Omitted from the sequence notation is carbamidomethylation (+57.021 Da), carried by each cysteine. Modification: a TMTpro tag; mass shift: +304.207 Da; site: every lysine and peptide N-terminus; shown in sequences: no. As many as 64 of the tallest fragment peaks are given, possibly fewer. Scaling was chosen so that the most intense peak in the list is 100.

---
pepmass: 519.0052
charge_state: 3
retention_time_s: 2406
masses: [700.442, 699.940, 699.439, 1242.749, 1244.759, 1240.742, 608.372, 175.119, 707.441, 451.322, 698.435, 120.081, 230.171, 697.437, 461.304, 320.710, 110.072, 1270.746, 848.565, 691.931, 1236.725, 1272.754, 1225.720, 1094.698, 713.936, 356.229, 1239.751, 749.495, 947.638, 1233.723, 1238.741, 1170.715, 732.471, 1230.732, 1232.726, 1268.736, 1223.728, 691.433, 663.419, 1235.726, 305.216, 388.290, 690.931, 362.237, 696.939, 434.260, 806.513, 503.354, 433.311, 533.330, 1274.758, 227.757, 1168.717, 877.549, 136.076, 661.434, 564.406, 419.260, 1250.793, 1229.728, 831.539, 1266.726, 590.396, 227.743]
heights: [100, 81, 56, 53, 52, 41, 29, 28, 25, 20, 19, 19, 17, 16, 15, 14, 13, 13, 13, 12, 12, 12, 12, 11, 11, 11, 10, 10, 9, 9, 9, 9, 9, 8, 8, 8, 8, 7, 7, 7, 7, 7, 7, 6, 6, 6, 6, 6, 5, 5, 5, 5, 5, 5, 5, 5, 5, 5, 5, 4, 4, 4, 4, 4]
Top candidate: GVFVVAAKR 99%
Monoisotopic mass: 1553.9903 Da
Intensity explained: 22%
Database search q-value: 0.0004
Protein: 3-ketoacyl-CoA thiolase, mitochondrial (ACAA2, P42765)
Residues the ladder does not order: A7-K8
Peak assignments: immonium F at 120.08 | y1 at 175.12 | cleaved tag at 305.22 | b1 at 362.24 | a2 at 433.31 | b2 at 461.30 | y2-NH3 at 590.40 | b3 at 608.37 | y3-NH3 at 661.43 | b4 at 707.44 | y4-NH3 at 732.47 | y4 at 749.50 | b5 at 806.51 | y5-NH3 at 831.54 | y5 at 848.57 | b6 at 877.55 | y6 at 947.64 | y7 at 1094.70

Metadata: The origin of the sample is Homo sapiens. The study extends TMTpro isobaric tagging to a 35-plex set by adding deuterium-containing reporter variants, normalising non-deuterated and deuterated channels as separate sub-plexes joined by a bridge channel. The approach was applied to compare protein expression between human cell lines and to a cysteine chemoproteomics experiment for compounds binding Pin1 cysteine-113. Sample details: material: cells. Digest: trypsin. The method of fragmentation was HCD.